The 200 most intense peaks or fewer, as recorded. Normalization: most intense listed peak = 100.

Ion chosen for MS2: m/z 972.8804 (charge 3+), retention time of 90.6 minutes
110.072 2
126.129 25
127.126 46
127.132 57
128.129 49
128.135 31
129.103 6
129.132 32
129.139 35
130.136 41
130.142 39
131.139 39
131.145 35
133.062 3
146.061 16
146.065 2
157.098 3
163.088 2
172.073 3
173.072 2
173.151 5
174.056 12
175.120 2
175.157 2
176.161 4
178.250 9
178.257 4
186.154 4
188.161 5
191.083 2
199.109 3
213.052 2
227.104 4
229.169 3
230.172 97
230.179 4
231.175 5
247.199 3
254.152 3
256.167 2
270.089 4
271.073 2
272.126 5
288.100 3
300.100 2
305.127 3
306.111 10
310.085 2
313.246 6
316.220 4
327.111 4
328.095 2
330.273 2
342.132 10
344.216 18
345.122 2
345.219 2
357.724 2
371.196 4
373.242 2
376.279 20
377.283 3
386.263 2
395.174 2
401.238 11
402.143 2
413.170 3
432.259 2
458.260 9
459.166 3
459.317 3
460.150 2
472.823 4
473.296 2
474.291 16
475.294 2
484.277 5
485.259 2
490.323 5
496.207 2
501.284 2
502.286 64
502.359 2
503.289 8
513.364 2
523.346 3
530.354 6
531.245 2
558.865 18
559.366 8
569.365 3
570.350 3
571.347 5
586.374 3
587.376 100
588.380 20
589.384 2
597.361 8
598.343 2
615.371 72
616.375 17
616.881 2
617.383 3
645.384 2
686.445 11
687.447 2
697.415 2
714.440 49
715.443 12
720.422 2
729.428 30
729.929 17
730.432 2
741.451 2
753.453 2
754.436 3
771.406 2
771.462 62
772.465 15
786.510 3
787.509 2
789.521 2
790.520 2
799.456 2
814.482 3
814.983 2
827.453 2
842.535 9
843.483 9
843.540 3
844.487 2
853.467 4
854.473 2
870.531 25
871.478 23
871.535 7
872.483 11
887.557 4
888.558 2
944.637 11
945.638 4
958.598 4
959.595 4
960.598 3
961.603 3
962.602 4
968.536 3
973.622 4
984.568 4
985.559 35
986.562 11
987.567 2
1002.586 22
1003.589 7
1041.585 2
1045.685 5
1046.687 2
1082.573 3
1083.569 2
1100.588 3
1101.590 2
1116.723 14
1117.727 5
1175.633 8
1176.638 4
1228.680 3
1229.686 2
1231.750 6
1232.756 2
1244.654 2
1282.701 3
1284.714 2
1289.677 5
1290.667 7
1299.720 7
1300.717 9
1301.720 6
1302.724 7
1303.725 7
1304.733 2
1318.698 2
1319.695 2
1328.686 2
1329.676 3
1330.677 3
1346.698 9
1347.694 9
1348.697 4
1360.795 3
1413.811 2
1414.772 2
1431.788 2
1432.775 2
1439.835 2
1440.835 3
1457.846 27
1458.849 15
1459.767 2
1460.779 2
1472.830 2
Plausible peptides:
* (+229.16)-NGTIVGVDW(+3.99)NGIPEDATK(+229.16)PNK(+229.16) - 0.90
Mass error: +8.0 ppm
Share of listed intensity explained: 82%
Bond coverage: 20 of 20
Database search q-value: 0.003
From protein: Major membrane immunogen, membrane-anchored lipoprotein (Dhaf_1503, B8FP30)
Protein's organism: Desulfitobacterium hafniense
Neutral mass: 2915.619 Da
Annotated peaks: 126.129: reporter | 127.126: reporter | 127.132: reporter | 128.129: reporter | 128.135: reporter | 129.103: internal-VG-CO | 129.132: reporter | 129.139: reporter | 130.136: reporter | 130.142: reporter | 131.139: reporter | 131.145: reporter | 157.098: internal-VG | 172.073: internal-NG | 199.109: internal-PE-CO | 227.104: internal-PE | 230.172: whole tag | 231.175: whole tag M+1 | 256.167: internal-VGV | 272.126: internal-GVD | 305.127: internal-W(+3.99)N | 306.111: internal-DW(+3.99) | 316.220: a1+ | 342.132: internal-PED | 344.216: b1+ | 345.219: b1+ M+1 | 371.196: internal-VGVD | 373.242: a2+ | 376.279: y1+ | 377.283: y1+ M+1 | 401.238: b2+ | 413.170: internal-PEDA | 459.317: internal-TK(+229.16) | 472.823: y4++ | 473.296: y2-NH3+ | 474.291: a3+ | 475.294: a3+ M+1 | 484.277: b3-H2O+ | 485.259: b3-NH3+ | 490.323: y2+ | 502.286: b3+ | 503.289: b3+ M+1 | 523.346: y5++ | 530.354: internal-ATK(+229.16) | 558.865: y6++ | 559.366: y6++ M+1 | 569.365: y3-H2O+ | 570.350: y3-NH3+ | 587.376: y3+ | 588.380: y3+ M+1 | 589.384: y3+ M+2 | 597.361: b4-H2O+ | 598.343: b4-NH3+ | 615.371: b4+ | 616.375: b4+ M+1 | 617.383: b4+ M+2 | 645.384: internal-DATK(+229.16) | 686.445: a5+ | 687.447: a5+ M+1 | 697.415: b5-NH3+ | 714.440: b5+ | 715.443: b5+ M+1 | 720.422: y9-H2O++ | 729.428: y9++ | 729.929: y9++ M+1 | 730.432: y9++ M+2 | 753.453: b6-H2O+ | 754.436: b6-NH3+ | 771.462: b6+ | 772.465: b6+ M+1 | 814.482: y11++ | 814.983: y11++ M+1 | 842.535: a7+ | 843.540: a7+ M+1 | 870.531: b7+ | 871.478: internal-PEDATK(+229.16) | 871.535: b7+ M+1 | 872.483: internal-PEDATK(+229.16) M+1 | 944.637: y4+ | 945.638: y4+ M+1 | 968.536: b8-NH3+ | 985.559: b8+ | 986.562: b8+ M+1 | 987.567: b8+ M+2 | 1045.685: y5+ | 1046.687: y5+ M+1 | 1116.723: y6+ | 1117.727: y6+ M+1 | 1175.633: b9+ | 1176.638: b9+ M+1 | 1231.750: y7+ | 1232.756: y7+ M+1 | 1289.677: b10+ | 1318.698: a11+ | 1319.695: a11+ M+1 | 1328.686: b11-H2O+ | 1329.676: b11-NH3+ | 1330.677: b11-NH3+ M+1 | 1346.698: b11+ | 1347.694: b11+ M+1 | 1348.697: b11+ M+2 | 1360.795: y8+ | 1439.835: y9-H2O+ | 1440.835: y9-H2O+ M+1 | 1457.846: y9+ | 1458.849: y9+ M+1

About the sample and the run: The sample was obtained from Desulfitobacterium hafniense DCB-2. Conditions of this sample: strain: DCB-2; material: cells; extract: OFF-Gel peptide fraction; fraction: 01. The protease here was trypsin. Acquisition: HCD on Orbitrap Fusion Lumos.